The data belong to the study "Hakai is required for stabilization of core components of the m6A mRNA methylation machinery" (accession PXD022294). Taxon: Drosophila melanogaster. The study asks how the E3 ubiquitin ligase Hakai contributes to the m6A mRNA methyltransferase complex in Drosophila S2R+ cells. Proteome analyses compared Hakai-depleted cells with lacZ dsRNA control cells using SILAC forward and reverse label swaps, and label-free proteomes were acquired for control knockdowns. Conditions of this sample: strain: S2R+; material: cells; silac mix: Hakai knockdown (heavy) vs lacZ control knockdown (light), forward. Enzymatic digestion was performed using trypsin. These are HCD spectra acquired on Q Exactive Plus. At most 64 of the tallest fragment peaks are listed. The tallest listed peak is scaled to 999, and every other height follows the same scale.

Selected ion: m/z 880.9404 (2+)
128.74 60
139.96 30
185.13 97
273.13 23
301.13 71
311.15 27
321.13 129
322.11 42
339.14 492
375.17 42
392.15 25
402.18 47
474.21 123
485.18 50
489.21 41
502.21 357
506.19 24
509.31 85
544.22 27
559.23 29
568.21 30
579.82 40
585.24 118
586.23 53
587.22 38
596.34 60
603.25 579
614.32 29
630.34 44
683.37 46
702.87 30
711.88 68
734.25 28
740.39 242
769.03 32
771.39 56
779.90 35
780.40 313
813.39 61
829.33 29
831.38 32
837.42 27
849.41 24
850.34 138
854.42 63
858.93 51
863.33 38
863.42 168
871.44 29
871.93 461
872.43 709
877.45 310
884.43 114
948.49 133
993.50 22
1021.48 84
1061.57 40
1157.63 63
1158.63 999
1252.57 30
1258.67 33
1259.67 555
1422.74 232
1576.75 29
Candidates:
* SNHYTPLAHGSSPLNR(+10) | 0.99
Modifications: a heavy SILAC label on R16 | Calculated mass: 1759.8629 Da | Matched intensity: 86% | Observed mass: 1759.866 Da
Fragment matches: y_1 = 185.13 | y_4 = 509.31 | y_5 = 596.34 | y_6 = 683.37 | y_7 = 740.39 | y_8 = 877.45 | y_9 = 948.49 | y_10 = 1061.57 | y_11 = 1158.63 | y_11++ = 579.82 | y_12 = 1259.67 | y_12++ = 630.34 | y_13 = 1422.74 | y_13++ = 711.88 | y_14++ = 780.40 | y_15++ = 837.42 | b_3 = 339.14 | b_4 = 502.21 | b_5 = 603.25 | b_7 = 813.39 | b_8 = 884.43 | b_9 = 1021.48 | b_12 = 1252.57 | b_15 = 1576.75 | y_13-H2O++ = 702.87 | y_14-H2O++ = 771.39 | b_3-H2O = 321.13 | b_3-NH3 = 322.11 | b_4-NH3 = 485.18 | b_5-H2O = 585.24 | b_5-NH3 = 586.23 | a_3 = 311.15 | a_4 = 474.21 | prec-H2O++ = 871.93 | prec-NH3++ = 872.43 | HY-CO internal = 273.13 | HY internal = 301.13 | HYT internal = 402.18